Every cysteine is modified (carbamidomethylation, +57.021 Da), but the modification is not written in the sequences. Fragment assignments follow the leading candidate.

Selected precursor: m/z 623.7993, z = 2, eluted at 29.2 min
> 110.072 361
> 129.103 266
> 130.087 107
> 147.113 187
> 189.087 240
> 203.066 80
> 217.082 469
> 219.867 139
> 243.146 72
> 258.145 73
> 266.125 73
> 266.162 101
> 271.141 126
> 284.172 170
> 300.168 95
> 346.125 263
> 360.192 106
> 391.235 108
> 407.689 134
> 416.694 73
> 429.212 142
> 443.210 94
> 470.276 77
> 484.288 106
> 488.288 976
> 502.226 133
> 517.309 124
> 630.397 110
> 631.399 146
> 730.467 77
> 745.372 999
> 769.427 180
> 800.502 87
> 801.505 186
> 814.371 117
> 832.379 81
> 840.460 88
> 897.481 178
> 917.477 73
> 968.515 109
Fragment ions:
- 129.10: y1-H2O+
- 130.09: y1-NH3+
- 147.11: y1+
- 203.07: b2+
- 391.24: y3+
- 470.28: y4-H2O+
- 488.29: y4+
- 502.23: b4+
- 745.37: y6+
Possible sequences: {"SDGK[GG]PCPPFK": 0.99}
Formula: C54H83N15O17S; Cleavages seen: 5 of 9; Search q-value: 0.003; From protein: Replication factor C subunit 4 (RFC4, P35249); Position in protein: 136-145; Taxon: Homo sapiens

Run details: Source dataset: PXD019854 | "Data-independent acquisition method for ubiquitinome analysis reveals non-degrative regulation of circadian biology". Sample species: Homo sapiens. Recorded for this sample: strain: U2OS; material: cells; treatment: MG132 (proteasome inhibitor); dose: 10 µM; time: 4 h; medium: DMEM with 10% fetal bovine serum; extract: diGly (K-ε-GG) antibody enrichment; fraction: pool P1. Proteins were subjected to digestion with trypsin. MS/MS on Q Exactive, fragmentation by HCD.